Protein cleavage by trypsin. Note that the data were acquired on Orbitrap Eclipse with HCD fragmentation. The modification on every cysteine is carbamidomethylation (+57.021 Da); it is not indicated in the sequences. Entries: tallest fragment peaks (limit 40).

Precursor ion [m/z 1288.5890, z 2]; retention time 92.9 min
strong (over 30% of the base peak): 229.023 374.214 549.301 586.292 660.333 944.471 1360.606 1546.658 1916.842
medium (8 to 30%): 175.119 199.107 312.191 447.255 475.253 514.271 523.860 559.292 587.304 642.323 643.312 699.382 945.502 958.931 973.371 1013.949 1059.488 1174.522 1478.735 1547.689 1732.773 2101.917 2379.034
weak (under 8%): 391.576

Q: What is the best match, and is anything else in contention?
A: TPLYGQPSWWGEDDGSTLPDAQR
Confidence: high
Other possibilities: none found

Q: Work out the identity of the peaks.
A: 1916.842 = y17+ | 1360.606 = y13+ | 586.292 = y5+ | 1546.658 = y14+ | 660.333 = b6+ | 374.214 = y3+ | 944.471 = y9+ | 312.191 = b3+ | 1059.488 = y10+ | 958.931 = y17++ | 1732.773 = y15+ | 475.253 = b4+ | 642.323 = b6-H2O+ | 175.119 = y1+ | 2101.917 = y19+ | 699.382 = y6+ | 1174.522 = y11+ | 1013.949 = y18-H2O++ | 199.107 = b2+ | 643.312 = b6-NH3+ | 514.271 = b5-H2O+

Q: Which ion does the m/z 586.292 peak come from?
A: The signal at m/z 586.292 corresponds to y5+, namely the last 5 residues (PDAQR), charge 1+.